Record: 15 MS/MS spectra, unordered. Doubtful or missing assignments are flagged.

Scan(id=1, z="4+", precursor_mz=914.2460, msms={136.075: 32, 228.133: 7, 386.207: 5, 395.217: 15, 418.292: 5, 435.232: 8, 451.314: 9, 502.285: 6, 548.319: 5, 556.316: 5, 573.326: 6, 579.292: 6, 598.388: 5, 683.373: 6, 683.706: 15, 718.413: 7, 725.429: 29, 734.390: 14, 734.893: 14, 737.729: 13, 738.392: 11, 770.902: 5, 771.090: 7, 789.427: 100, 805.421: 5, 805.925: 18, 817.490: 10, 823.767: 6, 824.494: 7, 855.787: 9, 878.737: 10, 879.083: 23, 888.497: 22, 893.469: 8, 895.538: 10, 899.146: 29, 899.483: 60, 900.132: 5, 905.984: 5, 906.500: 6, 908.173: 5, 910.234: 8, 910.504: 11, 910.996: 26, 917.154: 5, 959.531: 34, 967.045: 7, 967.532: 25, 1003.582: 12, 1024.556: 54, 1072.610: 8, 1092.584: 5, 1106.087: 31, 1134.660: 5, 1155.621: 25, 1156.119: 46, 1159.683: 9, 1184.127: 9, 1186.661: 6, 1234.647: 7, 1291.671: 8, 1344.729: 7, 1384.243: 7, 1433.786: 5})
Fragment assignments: y5 = 579.292 | y7 = 789.427 | y7(2+) = 395.217 | y8 = 888.497 | y9 = 959.531 | y10 = 1072.610 | y11 = 1186.661 | y13 = 1344.729 | b1 = 418.292 | b7 = 1003.582 | b14(2+) = 805.925 | b16(2+) = 910.996 | b17(2+) = 967.532 | b18(2+) = 1024.556 | b19(2+) = 1106.087 | b20(2+) = 1155.621 | b21(2+) = 1184.127 | b22(2+) = 1234.647 | b23(2+) = 1291.671 | y7-64 = 725.429 | y7-18(2+) = 386.207 | y8-64 = 824.494 | y9-64 = 895.538 | int(LN) = 228.133 | immonium Y = 136.075 | b20(2+) 13C = 1156.119
Peptide matches:
- [iTRAQ8plex]-ITNADLAAAAAN[Deamidated]HAPILNYVGTNLAVPLSLGM[Oxidation]R (0.80)
- other (0.20)

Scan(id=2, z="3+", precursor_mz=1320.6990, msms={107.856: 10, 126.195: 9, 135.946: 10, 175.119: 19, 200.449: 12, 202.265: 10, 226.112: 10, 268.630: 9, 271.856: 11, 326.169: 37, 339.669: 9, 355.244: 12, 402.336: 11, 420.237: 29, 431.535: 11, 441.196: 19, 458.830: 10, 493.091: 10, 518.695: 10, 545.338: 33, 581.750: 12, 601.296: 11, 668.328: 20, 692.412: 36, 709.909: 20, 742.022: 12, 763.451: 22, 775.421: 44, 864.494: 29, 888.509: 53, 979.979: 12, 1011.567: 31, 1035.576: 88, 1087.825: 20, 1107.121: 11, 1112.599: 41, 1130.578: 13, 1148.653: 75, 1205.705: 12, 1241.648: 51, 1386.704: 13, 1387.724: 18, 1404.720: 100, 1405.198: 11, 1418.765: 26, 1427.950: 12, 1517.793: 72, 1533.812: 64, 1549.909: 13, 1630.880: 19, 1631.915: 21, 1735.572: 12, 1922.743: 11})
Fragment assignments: y1 = 175.119 | y5 = 545.338 | y6 = 692.412 | y7 = 763.451 | y8 = 864.494 | y9 = 1011.567 | y10 = 1112.599 | y11 = 1241.648 | y12 = 1404.720 | y13 = 1517.793 | b1 = 420.237 | b5 = 775.421 | b6 = 888.509 | b7 = 1035.576 | b8 = 1148.653 | b9 = 1205.705 | b12 = 1533.812 | b13 = 1630.880 | y12-18 = 1386.704 | int(DPI) = 326.169 | int(DPID) = 441.196 | int(PIDVNE) = 668.328
Peptide matches:
- [iTRAQ8plex]-DIGANLFIGNVDPIDVNEQLLYETFTAFGTLVR at M+1 (0.85)
- [iTRAQ8plex]-DIGANLFIGNVDPIDVN[Deamidated]EQLLYETFTAFGTLVR (0.10)
Mods: an iTRAQ 8-plex tag on the N-terminus
Stretches of unproven order: I2-N5, N10-D12, I14-L20, G29-V32

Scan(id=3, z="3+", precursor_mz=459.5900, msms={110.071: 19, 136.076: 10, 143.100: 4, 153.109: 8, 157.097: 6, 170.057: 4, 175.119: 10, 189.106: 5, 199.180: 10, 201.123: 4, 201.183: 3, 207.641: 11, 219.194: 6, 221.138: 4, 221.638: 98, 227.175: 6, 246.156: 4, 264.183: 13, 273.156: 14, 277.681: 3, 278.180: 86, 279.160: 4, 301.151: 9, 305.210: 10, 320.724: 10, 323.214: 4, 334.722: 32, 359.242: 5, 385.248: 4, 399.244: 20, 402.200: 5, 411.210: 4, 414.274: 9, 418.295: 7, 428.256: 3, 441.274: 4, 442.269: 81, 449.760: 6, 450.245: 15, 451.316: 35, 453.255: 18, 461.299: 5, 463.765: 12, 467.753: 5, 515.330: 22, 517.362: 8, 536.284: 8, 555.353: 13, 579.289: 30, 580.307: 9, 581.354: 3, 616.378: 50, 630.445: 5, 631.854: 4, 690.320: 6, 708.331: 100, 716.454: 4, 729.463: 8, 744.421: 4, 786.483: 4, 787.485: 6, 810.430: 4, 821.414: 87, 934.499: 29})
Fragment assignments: y1 = 175.119 | y3 = 450.245 | y4 = 579.289 | y5 = 708.331 | y6 = 821.414 | y6(2+) = 411.210 | y7 = 934.499 | y7(2+) = 467.753 | b1 = 442.269 | b1(2+) = 221.638 | b2 = 555.353 | b2(2+) = 278.180 | b3(2+) = 334.722 | b4(2+) = 399.244 | b5(2+) = 463.765 | y5-18 = 690.320 | y6-18(2+) = 402.200 | a1 = 414.274 | precursor-18(3+) = 453.255 | int(LL-28) = 199.180 | int(LL) = 227.175 | immonium H = 110.071 | intact tag = 305.210
Peptide matches:
- [iTRAQ8plex]-HLLEEFQR at M+1 (0.98)
Mods: an iTRAQ 8-plex tag on the N-terminus
Stretches of unproven order: F6-Q7

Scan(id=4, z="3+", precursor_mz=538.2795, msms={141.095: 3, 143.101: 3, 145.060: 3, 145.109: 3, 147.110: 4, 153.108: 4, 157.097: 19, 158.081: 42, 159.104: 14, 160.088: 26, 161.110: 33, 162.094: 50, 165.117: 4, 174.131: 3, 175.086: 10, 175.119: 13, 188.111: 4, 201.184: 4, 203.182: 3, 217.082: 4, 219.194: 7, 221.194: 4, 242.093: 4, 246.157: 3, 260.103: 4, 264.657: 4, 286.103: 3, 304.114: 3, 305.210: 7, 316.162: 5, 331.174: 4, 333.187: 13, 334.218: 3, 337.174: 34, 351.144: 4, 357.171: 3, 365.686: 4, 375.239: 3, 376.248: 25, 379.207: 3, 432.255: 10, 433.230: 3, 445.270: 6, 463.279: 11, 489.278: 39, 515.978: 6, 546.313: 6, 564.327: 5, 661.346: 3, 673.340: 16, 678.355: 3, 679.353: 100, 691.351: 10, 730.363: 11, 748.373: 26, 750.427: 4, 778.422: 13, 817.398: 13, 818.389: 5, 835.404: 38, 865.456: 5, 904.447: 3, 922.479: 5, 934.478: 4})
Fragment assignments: y1 = 175.119 | y2 = 246.157 | y3 = 333.187 | y4 = 432.255 | y5 = 489.278 | y6 = 691.351 | y7 = 748.373 | y8 = 835.404 | y9 = 934.478 | b1 = 376.248 | b2 = 463.279 | b3 = 564.327 | b4 = 679.353 | b5 = 778.422 | b6 = 865.456 | b7 = 922.479 | y3-17 = 316.162 | y6-18 = 673.340 | y6-18(2+) = 337.174 | y7-18 = 730.363 | y7-18(2+) = 365.686 | y8-18 = 817.398 | y8-17 = 818.389 | b2-18 = 445.270 | b3-18 = 546.313 | b4-18 = 661.346 | a5 = 750.427 | int(SG) = 145.060 | int(GV) = 157.097 | int(TD) = 217.082 | int(GW[Oxidation]) = 260.103 | int(STD-18) = 286.103 | int(STD) = 304.114 | intact tag = 305.210
Peptide matches:
- [iTRAQ8plex]-ASTDVSGW[Oxidation]GVSAR (0.90)
Mods: an iTRAQ 8-plex tag on the N-terminus and oxidation on W8
Stretches of unproven order: none

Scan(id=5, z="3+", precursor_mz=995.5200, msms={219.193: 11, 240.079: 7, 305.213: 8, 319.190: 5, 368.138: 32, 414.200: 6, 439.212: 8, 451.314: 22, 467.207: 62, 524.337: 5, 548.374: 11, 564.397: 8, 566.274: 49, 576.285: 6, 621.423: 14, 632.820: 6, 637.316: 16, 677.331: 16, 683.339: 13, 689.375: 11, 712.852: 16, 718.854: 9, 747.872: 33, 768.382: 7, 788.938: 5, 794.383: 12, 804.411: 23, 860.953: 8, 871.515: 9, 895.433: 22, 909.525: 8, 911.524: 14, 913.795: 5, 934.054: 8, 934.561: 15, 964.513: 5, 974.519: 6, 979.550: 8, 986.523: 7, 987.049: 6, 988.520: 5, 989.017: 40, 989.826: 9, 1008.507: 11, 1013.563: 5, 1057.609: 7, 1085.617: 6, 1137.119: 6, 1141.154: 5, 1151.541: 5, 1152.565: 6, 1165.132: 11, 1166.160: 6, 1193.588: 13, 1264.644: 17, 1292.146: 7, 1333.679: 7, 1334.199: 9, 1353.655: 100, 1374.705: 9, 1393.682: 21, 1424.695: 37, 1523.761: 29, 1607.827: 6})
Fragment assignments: y7 = 794.383 | y8 = 895.433 | y9 = 1008.507 | y11 = 1193.588 | y12 = 1264.644 | y12(2+) = 632.820 | y13(2+) = 689.375 | b12 = 1607.827 | y8-18(2+) = 439.212 | precursor-17(3+) = 989.826 | intact tag = 305.213
Peptide matches:
- [iTRAQ8plex]-LSN[Deamidated]PSYGDLNQLIANAITGTTC[Carbamidomethyl]SLR (0.35)
- [iTRAQ8plex]-LSNPSYGDLN[Deamidated]QLIANAITGTTC[Carbamidomethyl]SLR (0.30)
- [iTRAQ8plex]-LSNPSYGDLNQ[Deamidated]LIANAITGTTC[Carbamidomethyl]SLR (0.05)
- other (0.30)

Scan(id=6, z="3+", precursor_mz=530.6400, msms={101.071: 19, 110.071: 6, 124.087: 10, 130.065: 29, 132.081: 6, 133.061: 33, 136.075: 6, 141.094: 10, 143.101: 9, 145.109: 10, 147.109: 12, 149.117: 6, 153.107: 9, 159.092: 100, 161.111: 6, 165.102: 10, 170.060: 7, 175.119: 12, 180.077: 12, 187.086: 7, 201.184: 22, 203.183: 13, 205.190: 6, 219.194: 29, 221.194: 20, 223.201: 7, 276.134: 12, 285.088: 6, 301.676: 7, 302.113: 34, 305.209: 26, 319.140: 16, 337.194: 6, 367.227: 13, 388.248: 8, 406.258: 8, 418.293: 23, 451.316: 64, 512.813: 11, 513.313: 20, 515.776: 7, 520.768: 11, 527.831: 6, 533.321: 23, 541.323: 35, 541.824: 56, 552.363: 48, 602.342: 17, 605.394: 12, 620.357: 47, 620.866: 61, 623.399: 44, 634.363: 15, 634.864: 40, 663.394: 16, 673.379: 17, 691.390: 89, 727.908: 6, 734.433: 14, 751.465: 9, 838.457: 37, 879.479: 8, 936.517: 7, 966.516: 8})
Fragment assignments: y1 = 451.316 | y2 = 552.363 | y3 = 623.399 | y4 = 751.465 | b1 = 418.293 | b2 = 533.321 | b3 = 620.357 | b4 = 691.390 | b5 = 838.457 | b6 = 966.516 | y3-18 = 605.394 | y4-17 = 734.433 | y4-18(2+) = 367.227 | b3-18 = 602.342 | b4-18 = 673.379 | a4 = 663.394 | immonium Q = 101.071 | intact tag = 305.209
Peptide matches:
- [iTRAQ8plex]-LDSAFQATK[iTRAQ8plex] at M+1 (0.99)
Mods: an iTRAQ 8-plex tag on the N-terminus and an iTRAQ 8-plex tag on K9
Stretches of unproven order: none

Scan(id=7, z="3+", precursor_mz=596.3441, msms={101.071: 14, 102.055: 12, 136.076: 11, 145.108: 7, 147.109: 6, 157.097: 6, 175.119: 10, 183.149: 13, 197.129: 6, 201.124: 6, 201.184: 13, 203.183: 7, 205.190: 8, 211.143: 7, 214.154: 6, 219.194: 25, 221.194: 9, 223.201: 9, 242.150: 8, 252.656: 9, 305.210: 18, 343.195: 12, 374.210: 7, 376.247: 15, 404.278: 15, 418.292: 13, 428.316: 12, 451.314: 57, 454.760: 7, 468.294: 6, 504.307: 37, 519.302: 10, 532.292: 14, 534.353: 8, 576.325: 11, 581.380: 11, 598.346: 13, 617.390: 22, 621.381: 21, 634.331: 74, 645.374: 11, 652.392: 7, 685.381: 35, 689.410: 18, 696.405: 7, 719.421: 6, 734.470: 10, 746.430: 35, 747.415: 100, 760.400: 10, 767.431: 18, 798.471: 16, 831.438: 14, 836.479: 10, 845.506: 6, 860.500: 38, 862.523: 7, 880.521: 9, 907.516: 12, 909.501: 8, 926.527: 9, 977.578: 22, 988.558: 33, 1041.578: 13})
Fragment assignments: y1 = 451.314 | y2 = 598.346 | y3 = 685.381 | y3(2+) = 343.195 | y4 = 798.471 | y5 = 926.527 | b1 = 404.278 | b2 = 519.302 | b3 = 634.331 | b4 = 747.415 | b5 = 860.500 | b6 = 988.558 | y2-64 = 534.353 | y3-64 = 621.381 | y4-64 = 734.470 | y5-64 = 862.523 | y5-17 = 909.501 | y5-18(2+) = 454.760 | a4 = 719.421 | int(LS) = 201.124 | int(IQ-28) = 214.154 | int(IQ) = 242.150 | immonium Q = 101.071 | intact tag = 305.210
Peptide matches:
- [iTRAQ8plex]-VDDLIQLSM[Oxidation]K[iTRAQ8plex] at M+1 (0.99)
Mods: an iTRAQ 8-plex tag on the N-terminus, oxidation on M9 and an iTRAQ 8-plex tag on K10
Stretches of unproven order: none

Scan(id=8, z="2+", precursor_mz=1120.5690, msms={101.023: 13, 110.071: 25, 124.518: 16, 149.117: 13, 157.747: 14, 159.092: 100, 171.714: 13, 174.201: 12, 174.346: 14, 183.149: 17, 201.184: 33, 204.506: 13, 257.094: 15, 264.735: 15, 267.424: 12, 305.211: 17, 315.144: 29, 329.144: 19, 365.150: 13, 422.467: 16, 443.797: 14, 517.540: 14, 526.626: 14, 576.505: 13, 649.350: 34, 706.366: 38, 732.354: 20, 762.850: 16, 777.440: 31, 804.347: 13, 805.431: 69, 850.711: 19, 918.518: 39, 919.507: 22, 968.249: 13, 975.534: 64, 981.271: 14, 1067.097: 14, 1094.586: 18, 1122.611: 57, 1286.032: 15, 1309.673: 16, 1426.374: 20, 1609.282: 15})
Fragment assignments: y7 = 732.354 | b4 = 649.350 | b5 = 706.366 | b6 = 805.431 | b7 = 918.518 | b8 = 975.534 | b9 = 1122.611 | a6 = 777.440 | int(WQ) = 315.144 | int(QAE) = 329.144 | immonium W = 159.092 | intact tag = 305.211
Peptide matches:
- [iTRAQ8plex]-GTADGVIGFWQAEVVADAE at M+1 (0.85)
- other (0.15)
Mods: an iTRAQ 8-plex tag on the N-terminus
Stretches of unproven order: G1-D4, W10-A12, E13-E19

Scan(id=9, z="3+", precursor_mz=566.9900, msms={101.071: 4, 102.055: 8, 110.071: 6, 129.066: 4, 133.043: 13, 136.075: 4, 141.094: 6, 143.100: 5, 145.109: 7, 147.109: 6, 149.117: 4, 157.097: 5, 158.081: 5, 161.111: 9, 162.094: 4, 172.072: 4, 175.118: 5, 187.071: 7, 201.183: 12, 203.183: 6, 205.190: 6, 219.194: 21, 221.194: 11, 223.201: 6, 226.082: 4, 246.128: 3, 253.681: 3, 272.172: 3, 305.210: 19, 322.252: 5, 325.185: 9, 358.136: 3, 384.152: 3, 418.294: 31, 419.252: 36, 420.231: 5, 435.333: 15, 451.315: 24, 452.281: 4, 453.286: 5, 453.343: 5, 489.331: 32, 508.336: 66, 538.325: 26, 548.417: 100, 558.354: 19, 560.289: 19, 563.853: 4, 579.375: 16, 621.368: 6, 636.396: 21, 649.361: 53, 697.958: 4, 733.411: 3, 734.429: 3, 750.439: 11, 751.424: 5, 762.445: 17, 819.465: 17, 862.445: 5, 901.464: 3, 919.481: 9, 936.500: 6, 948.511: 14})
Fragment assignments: y1 = 451.315 | y2 = 508.336 | y3 = 579.375 | y4 = 636.396 | y5 = 750.439 | y7 = 936.500 | b1 = 418.294 | b2 = 489.331 | b3 = 649.361 | b4 = 762.445 | b5 = 819.465 | b6 = 948.511 | y5-17 = 733.411 | y6-17 = 862.445 | y7-17 = 919.481 | a3 = 621.368 | int(GA-28) = 101.071 | int(GA) = 129.066 | int(NG) = 172.072 | int(GE) = 187.071 | int(GENG) = 358.136 | immonium E = 102.055 | immonium C(cam) = 133.043 | intact tag = 305.210
Peptide matches:
- [iTRAQ8plex]-IAC[Carbamidomethyl]IGENGAGK[iTRAQ8plex] at M+1 (0.99)
Mods: an iTRAQ 8-plex tag on the N-terminus, carbamidomethylation on C3 and an iTRAQ 8-plex tag on K11
Stretches of unproven order: none

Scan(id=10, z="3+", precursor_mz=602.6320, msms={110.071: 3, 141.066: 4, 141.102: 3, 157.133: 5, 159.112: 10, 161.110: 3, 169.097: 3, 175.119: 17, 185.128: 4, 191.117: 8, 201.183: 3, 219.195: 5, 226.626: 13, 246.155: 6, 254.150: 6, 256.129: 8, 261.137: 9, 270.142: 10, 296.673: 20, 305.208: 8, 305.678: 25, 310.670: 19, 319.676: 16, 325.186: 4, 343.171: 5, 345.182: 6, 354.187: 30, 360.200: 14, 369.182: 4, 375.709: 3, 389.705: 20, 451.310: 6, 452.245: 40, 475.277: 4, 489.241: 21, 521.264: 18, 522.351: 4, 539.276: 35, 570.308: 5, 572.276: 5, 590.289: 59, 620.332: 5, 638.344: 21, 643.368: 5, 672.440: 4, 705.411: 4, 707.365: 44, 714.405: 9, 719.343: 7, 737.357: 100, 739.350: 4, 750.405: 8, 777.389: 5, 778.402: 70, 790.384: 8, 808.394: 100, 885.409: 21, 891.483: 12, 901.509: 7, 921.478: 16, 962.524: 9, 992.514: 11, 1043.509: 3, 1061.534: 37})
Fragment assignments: y1 = 175.119 | y2 = 246.155 | y3 = 360.200 | y4 = 489.241 | y5 = 590.289 | y6 = 737.357 | y6(2+) = 369.182 | y7 = 808.394 | y8 = 921.478 | y9 = 992.514 | b5 = 885.409 | y3-17 = 343.171 | y5-18 = 572.276 | y6-18 = 719.343 | y7-18 = 790.384 | int(AL-28) = 157.133 | int(AL) = 185.128
Peptide matches:
- [iTRAQ8plex]-M[Dioxidation]SVC[Carbamidomethyl]ALAFTENAR (0.90)
Mods: an iTRAQ 8-plex tag on the N-terminus, dioxidation on M1 and carbamidomethylation on C4
Stretches of unproven order: M1-C4

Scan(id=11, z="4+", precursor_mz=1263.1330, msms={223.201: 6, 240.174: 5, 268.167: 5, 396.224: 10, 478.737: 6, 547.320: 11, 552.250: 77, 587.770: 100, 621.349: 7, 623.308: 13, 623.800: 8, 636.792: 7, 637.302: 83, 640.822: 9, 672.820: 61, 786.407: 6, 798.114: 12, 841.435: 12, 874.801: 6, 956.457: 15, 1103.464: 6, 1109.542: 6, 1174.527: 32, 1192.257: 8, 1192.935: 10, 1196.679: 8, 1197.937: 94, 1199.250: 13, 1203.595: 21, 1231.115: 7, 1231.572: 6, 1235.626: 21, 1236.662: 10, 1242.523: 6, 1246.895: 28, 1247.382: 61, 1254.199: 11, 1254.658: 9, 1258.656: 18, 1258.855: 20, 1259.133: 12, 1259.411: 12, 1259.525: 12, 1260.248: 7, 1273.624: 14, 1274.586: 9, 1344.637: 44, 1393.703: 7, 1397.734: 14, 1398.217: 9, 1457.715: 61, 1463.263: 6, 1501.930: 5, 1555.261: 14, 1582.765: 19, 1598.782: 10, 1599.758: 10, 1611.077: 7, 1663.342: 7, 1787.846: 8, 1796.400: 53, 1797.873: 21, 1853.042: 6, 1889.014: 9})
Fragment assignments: y5 = 547.320 | y15(2+) = 1196.679 | y15(3+) = 798.114 | y16(2+) = 1254.199 | y17(3+) = 874.801 | y19(2+) = 1397.734 | y22(2+) = 1555.261 | y23(2+) = 1598.782 | y27(2+) = 1796.400 | y27(3+) = 1197.937 | y28(3+) = 1235.626 | b4 = 621.349 | b6 = 841.435 | b7 = 956.457 | b9 = 1174.527 | b10 = 1273.624 | b11 = 1344.637 | b12 = 1457.715 | b29-18(2+) = 1787.846 | int(LPG) = 268.167 | int(PGLQ) = 396.224
Peptide matches:
- [iTRAQ8plex]-GGTTGYDM[Oxidation]AVALPGLQSGEEGDDDLFK[iTRAQ8plex]ENNK[iTRAQ8plex]TFDITTGR at M+1 (0.90)
Mods: an iTRAQ 8-plex tag on the N-terminus, oxidation on M8, an iTRAQ 8-plex tag on K27 and an iTRAQ 8-plex tag on K31
Stretches of unproven order: G1-T4, G5-Y6, M8-A9, P13-Q16, G18-E20, G21-D22, L25-D34, I35-R39

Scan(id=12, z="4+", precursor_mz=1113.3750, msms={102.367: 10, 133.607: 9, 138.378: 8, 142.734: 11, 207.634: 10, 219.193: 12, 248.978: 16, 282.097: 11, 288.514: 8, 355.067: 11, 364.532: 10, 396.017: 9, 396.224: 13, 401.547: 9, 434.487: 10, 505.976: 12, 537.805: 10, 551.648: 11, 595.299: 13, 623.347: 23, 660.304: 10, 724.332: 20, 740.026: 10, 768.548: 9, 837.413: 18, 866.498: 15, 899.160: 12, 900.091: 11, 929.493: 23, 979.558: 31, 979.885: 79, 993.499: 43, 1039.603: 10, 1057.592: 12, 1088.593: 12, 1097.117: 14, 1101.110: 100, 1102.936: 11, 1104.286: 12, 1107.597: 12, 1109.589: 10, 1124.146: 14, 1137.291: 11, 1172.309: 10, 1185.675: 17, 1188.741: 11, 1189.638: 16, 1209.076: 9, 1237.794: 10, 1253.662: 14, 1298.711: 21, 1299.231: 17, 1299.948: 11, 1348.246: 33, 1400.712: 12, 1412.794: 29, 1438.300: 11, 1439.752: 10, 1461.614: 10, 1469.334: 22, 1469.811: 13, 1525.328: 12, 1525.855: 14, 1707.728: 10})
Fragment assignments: y6 = 724.332 | y7 = 837.413 | y9 = 993.499 | y11 = 1253.662 | y12 = 1400.712 | b16(2+) = 1185.675 | b19(2+) = 1299.231 | b19(3+) = 866.498 | b21(2+) = 1412.794 | b22(2+) = 1469.334 | b22(3+) = 979.885 | y9-64 = 929.493 | y10-18 = 1088.593 | b7-17(2+) = 537.805 | int(PAGGL) = 396.224
Peptide matches:
- TFAEIPK[iTRAQ8plex]FAAFK[iTRAQ8plex]EIPAGGLVQLLFFIGVLESSVM[Oxidation]R (0.90)
Mods: an iTRAQ 8-plex tag on K7, an iTRAQ 8-plex tag on K12 and oxidation on M34
Stretches of unproven order: T1-A16, G17-L19, V20-Q21, F25-I26, G27-V28, E30-R35

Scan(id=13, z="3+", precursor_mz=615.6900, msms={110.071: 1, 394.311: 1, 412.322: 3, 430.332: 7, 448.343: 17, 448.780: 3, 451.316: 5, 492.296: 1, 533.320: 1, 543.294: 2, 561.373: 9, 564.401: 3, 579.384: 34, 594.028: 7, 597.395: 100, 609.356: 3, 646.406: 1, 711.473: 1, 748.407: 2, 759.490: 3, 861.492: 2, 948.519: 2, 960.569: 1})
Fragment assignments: y6 = 748.407 | y7 = 861.492 | y8 = 948.519 | y9(2+) = 543.294 | b2 = 533.320 | b3 = 646.406 | b4 = 759.490 | b5(2+) = 448.780 | b6(2+) = 492.296 | precursor-64(3+) = 594.028 | precursor-18(3+) = 609.356 | immonium H = 110.071
Peptide matches:
- [iTRAQ8plex]-IDLLHSLM[Oxidation]DVVLR at M+1 (0.90)
Mods: an iTRAQ 8-plex tag on the N-terminus and oxidation on M8
Stretches of unproven order: I1-D2, M8-R13

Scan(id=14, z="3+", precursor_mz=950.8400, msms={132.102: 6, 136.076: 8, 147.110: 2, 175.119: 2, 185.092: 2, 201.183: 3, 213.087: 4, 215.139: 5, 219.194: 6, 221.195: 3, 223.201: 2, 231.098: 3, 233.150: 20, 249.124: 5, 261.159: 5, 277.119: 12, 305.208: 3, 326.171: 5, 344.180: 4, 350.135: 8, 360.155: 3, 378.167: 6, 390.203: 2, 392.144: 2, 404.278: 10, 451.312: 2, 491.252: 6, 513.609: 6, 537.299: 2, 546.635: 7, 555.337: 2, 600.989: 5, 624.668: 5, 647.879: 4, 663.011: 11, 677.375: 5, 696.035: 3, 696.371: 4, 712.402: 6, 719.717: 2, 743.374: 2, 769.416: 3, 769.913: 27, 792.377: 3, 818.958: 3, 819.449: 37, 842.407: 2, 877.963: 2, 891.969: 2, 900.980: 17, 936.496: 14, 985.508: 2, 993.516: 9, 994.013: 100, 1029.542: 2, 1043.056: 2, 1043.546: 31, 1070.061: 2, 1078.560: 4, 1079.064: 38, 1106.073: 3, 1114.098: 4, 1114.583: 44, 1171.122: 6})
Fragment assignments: y1 = 132.102 | y2 = 233.150 | b1 = 404.278 | b4 = 677.375 | b5(2+) = 555.337 | b7(2+) = 647.879 | b8(2+) = 712.402 | b9(2+) = 769.913 | b10(2+) = 819.449 | b11(2+) = 900.980 | b12(2+) = 936.496 | b13(2+) = 994.013 | b14(2+) = 1043.546 | b15(2+) = 1079.064 | b16(2+) = 1114.583 | b17(2+) = 1171.122 | y2-18 = 215.139 | y3-18 = 344.180 | y4-18 = 491.252 | y17-17(2+) = 1078.560 | b11-18(2+) = 891.969 | b13-17(2+) = 985.508 | b15-18(2+) = 1070.061 | b16-17(2+) = 1106.073 | int(ET-18) = 213.087 | int(ET) = 231.098 | int(FE-28) = 249.124 | int(LF) = 261.159 | int(FE) = 277.119 | int(YAD) = 350.135 | int(DVY) = 378.167 | int(LFE) = 390.203 | immonium Y = 136.076
Peptide matches:
- [iTRAQ8plex]-VSADK[iTRAQ8plex]GQEDVYADVAALFETL at M+1 (0.99)
Mods: an iTRAQ 8-plex tag on the N-terminus and an iTRAQ 8-plex tag on K5
Stretches of unproven order: S2-D4, G6-Q7, F18-E19

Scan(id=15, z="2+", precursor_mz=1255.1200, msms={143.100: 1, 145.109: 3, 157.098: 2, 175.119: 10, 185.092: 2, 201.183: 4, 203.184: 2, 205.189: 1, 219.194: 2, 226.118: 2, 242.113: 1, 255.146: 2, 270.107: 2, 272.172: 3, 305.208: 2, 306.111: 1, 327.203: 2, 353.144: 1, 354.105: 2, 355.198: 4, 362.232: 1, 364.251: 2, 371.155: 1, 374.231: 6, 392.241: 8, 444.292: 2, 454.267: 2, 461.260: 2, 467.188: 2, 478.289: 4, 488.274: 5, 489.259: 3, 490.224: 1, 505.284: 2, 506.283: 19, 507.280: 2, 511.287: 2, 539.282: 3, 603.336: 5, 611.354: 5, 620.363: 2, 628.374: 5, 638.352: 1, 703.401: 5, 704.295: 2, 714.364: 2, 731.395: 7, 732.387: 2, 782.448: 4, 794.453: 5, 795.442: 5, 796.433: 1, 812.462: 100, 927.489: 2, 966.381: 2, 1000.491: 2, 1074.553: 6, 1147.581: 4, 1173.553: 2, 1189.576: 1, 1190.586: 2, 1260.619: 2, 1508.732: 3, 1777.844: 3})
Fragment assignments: y1 = 175.119 | y4 = 444.292 | y6 = 628.374 | y8 = 812.462 | y9 = 927.489 | y10 = 1074.553 | y11 = 1189.576 | y12 = 1260.619 | y14 = 1508.732 | y17 = 1777.844 | b1 = 392.241 | b2 = 506.283 | b3 = 603.336 | b4 = 731.395 | b7 = 1000.491 | y6-17 = 611.354 | y8-18 = 794.453 | y8-17 = 795.442 | b2-18 = 488.274 | b2-17 = 489.259 | b4-17 = 714.364 | a1 = 364.251 | a2 = 478.289 | a4 = 703.401 | int(PS-28) = 157.098 | int(PS) = 185.092 | int(PQ) = 226.118 | int(PSG) = 242.113 | int(PGD) = 270.107 | int(PSGL) = 355.198 | int(PGDT) = 371.155 | int(PSGLV) = 454.267 | int(PSPSGL) = 539.282 | y11 13C = 1190.586
Peptide matches:
- [iTRAQ8plex]-SNPQPGDTFADFDPSPSGLVR at M+1 (0.99)
Mods: an iTRAQ 8-plex tag on the N-terminus
Stretches of unproven order: P5-D7, T8-F9, P14-S15, P16-S17, G18-V20

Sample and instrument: Derived from Phaeodactylum tricornutum. Trypsin digestion, iTRAQ 8-plex labelling, fractionation, IMAC phosphopeptide enrichment for phospho runs, LC-MS/MS on LTQ Orbitrap Velos or Velos Pro. Digestion protease: trypsin. What were the spectra measured on? LTQ Orbitrap Velos.